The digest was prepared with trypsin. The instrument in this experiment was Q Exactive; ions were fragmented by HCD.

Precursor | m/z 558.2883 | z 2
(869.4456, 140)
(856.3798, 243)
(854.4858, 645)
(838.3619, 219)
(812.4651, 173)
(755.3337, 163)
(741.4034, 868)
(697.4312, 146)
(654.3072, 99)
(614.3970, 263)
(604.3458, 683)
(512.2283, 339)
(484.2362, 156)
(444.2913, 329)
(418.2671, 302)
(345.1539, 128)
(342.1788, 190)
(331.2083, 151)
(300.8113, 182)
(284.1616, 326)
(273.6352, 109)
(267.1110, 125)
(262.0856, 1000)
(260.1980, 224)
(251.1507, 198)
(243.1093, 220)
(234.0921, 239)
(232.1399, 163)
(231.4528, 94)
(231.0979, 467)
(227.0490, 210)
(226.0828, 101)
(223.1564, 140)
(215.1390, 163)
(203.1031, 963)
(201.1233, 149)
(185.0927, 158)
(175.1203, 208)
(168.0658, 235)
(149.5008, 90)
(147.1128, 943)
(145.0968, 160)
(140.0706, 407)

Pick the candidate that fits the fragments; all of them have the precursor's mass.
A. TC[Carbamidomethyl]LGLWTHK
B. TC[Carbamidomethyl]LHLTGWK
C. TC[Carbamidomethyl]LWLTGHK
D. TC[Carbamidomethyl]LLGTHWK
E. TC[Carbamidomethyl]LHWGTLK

Answer: E, TC[Carbamidomethyl]LHWGTLK. Count the b and y ions that match: 4 for A, 6 for B, 4 for C, 4 for D and 10 for E.

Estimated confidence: 99%
Fragment annotation: 147.1128 y1 | 201.1233 y4-NH3 2+ | 215.1390 int. TL | 223.1564 int. LH-CO | 234.0921 a2 | 251.1507 int. LH | 260.1980 y2 | 262.0856 b2 | 345.1539 int. WGT | 418.2671 y4 | 484.2362 a4 | 512.2283 b4 | 604.3458 y5 | 741.4034 y6 | 755.3337 b6 | 838.3619 b7-H2O | 854.4858 y7 | 856.3798 b7